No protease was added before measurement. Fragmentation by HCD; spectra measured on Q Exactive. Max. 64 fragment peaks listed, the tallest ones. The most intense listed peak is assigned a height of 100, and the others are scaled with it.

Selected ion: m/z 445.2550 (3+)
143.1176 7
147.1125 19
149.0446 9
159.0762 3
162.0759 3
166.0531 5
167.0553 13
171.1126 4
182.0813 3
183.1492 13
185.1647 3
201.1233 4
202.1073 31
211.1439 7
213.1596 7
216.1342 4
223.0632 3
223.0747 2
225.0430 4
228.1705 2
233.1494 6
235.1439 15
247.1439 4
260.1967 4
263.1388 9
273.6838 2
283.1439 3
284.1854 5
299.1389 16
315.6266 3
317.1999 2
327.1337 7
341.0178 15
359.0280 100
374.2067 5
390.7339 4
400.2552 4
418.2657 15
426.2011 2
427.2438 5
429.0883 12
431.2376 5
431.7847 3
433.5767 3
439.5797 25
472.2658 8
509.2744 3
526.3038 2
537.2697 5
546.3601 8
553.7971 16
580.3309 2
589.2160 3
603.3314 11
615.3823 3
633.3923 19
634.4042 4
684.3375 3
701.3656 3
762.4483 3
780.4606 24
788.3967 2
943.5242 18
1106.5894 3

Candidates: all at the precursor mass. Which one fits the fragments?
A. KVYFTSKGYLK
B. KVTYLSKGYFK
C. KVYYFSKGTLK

The peptide is KVYYFSKGTLK (C). Matched fragment ions of the b and y series: 8 for A, 5 for B and 17 for C.

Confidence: 0.99
Assignments: 439.58: precursor-NH3+++ | 780.46: y7 | 147.11: y1 | 633.39: y6 | 943.52: y8 | 553.80: y9++ | 418.27: y4 | 603.33: y10++ | 472.27: y8++ | 546.36: y5 | 211.14: b2-NH3 | 537.27: b4-NH3 | 374.21: b3-NH3 | 400.26: y4-H2O | 201.12: y4-NH3++ | 390.73: y7++ | 260.20: y2 | 1106.59: y9 | 684.34: b5-NH3 | 615.38: y6-H2O | 701.37: b5 | 762.45: y7-H2O | 228.17: b2 | 317.20: y6++ | 788.40: b6 | 273.68: y5++ | 426.20: int(VYY)